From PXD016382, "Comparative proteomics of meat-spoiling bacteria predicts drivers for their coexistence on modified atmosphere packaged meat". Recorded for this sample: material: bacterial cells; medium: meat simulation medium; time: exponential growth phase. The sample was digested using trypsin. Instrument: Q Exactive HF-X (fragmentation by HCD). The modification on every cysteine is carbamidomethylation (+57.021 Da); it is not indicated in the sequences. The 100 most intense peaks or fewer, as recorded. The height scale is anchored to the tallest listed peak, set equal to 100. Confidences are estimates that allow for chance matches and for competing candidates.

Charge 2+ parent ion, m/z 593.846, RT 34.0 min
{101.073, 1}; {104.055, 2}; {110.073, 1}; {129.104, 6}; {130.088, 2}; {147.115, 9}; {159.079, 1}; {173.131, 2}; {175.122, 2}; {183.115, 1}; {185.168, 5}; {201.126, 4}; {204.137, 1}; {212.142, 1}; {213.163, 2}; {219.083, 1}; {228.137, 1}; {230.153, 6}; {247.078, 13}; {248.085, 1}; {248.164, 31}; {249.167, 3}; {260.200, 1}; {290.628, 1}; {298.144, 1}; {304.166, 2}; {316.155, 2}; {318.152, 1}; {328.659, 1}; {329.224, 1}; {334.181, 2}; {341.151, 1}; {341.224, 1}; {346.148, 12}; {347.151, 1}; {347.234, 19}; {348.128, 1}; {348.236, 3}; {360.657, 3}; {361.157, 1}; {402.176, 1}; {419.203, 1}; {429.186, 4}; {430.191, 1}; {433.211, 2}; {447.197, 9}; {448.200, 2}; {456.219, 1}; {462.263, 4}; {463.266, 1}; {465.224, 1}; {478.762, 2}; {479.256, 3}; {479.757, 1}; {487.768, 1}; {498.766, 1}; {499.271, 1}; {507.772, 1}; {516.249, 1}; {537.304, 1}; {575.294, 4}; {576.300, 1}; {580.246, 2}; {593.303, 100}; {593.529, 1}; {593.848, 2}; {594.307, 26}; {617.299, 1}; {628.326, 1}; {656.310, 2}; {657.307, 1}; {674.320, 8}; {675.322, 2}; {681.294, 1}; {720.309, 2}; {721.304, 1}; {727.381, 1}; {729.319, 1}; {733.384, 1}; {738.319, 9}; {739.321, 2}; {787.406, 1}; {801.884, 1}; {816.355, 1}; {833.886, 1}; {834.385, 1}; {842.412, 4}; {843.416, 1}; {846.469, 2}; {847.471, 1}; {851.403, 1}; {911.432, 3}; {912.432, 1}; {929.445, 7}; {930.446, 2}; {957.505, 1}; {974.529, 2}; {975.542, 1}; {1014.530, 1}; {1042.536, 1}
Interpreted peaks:
ion	m/z
y1	147.115
y6	733.384
y7	846.469
y8	974.529
y8(2+)	487.768
y9(2+)	537.304
b2	213.163
b3	341.224
y1-H2O	129.104
y1-NH3	130.088
y8-NH3	957.505
y8-H2O(2+)	478.762
y8-NH3(2+)	479.256
a2	185.168
parent(2+)	593.848
Imm-Q	101.073
y8-NH3(2+) isotope	479.757
y7 isotope	847.471
Top hit: LVQLDDKVEK
Probability correct: 0.90
Also possible: none close
PTMs: none
Theoretical neutral mass: 1185.6605 Da
Matched intensity: 11%
Bond coverage: 5 of 9
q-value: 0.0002